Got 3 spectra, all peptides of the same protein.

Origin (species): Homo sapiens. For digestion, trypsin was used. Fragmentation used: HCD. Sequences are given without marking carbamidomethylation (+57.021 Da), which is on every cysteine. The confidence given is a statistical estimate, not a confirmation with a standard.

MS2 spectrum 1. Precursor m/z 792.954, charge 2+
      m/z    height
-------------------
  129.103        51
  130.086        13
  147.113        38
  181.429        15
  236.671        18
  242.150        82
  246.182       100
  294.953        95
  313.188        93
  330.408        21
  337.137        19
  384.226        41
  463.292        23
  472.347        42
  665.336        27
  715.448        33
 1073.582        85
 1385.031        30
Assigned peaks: 129.103 y(1)-H2O, 130.086 y(1)-NH3, 147.113 y(1), 242.150 b(2), 246.182 y(2), 313.188 b(3), 384.226 b(4), 472.347 y(4), 1073.582 y(9)
Proposed sequence: LQAAKEQTQDLIVK
Certainty: 0.99

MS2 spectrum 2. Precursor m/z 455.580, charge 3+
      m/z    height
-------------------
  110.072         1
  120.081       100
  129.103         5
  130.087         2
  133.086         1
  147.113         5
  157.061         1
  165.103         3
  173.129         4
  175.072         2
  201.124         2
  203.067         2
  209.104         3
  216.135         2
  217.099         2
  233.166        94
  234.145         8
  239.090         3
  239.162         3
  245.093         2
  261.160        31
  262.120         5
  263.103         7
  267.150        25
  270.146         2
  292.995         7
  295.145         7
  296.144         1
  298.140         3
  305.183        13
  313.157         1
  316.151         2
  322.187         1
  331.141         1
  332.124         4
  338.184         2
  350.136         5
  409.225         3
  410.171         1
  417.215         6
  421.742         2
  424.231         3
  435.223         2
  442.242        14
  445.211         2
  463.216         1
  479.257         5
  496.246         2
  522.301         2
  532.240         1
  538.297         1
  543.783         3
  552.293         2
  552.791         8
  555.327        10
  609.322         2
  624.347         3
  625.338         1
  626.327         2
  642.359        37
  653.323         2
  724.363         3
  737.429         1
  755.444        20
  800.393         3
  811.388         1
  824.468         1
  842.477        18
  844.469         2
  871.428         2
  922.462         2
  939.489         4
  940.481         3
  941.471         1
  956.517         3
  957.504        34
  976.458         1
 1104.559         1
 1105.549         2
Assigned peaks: 110.072 immonium H, 120.081 immonium F, 129.103 y(1)-H2O, 130.087 y(1)-NH3, 147.113 y(1), 173.129 int. SL-CO, 175.072 int. N[Deamidated]S-CO, 201.124 int. SL, 203.067 int. N[Deamidated]S, 209.104 int. HA, 216.135 y(2)-H2O, 233.166 a(2), 234.145 y(2), 261.160 b(2), 263.103 int. FN[Deamidated], 267.150 int. FF-CO, 295.145 int. FF, 298.140 int. N[Deamidated]SL-H2O, 305.183 y(3), 316.151 int. N[Deamidated]SL, 322.187 int. LHA, 332.124 int. FN[Deamidated]S-H2O, 338.184 int. SLH, 350.136 int. FN[Deamidated]S, 410.171 int. FFN[Deamidated], 421.742 y(8) 2+, 424.231 y(4)-H2O, 442.242 y(4), 479.257 y(9) 2+, 538.297 y(5)-NH3, 543.783 y(10)-H2O 2+, 552.791 y(10) 2+, 555.327 y(5), 624.347 y(6)-H2O, 625.338 y(6)-NH3, 626.327 y(11) 2+, 642.359 y(6), 737.429 y(7)-H2O, 755.444 y(7), 824.468 y(8)-H2O, 842.477 y(8), 939.489 y(9)-H2O, 940.481 y(9)-NH3, 957.504 y(9)
Proposed sequence: IFFN[Deamidated]SLSLHASK
Certainty: 0.99

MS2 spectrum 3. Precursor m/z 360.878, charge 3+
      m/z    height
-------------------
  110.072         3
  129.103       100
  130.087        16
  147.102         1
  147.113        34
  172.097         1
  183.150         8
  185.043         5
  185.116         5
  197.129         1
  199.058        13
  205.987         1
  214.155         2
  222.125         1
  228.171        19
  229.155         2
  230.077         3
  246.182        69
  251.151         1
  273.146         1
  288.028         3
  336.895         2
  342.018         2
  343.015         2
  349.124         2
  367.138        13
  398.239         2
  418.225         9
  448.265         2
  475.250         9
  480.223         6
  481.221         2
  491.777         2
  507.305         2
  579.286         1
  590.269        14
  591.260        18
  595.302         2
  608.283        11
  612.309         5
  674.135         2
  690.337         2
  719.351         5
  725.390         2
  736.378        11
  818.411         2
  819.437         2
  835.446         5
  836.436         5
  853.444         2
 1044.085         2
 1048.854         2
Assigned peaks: 110.072 immonium H, 129.103 y(1)-H2O, 130.087 y(1)-NH3, 147.113 y(1), 228.171 b(2), 229.155 y(2)-NH3, 230.077 int. ND, 246.182 y(2), 251.151 int. IH, 367.138 int. HND, 418.225 b(7) 2+, 475.250 y(4), 480.223 int. IHND, 507.305 int. KQIH, 612.309 y(5), 725.390 y(6), 818.411 b(7)-NH3, 835.446 b(7), 836.436 y(7)-NH3, 853.444 y(7)
Proposed sequence: VKQIHNDVK
Certainty: 0.99

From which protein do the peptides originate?
Conserved oligomeric Golgi complex subunit 6 (COG6, Q9Y2V7).

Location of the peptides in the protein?
LQAAKEQTQDLIVK (122-135), VKQIHNDVK (189-197), IFFNSLSLHASK (413-424).

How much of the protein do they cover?
Sequence coverage is 5% (35 of 657 residues).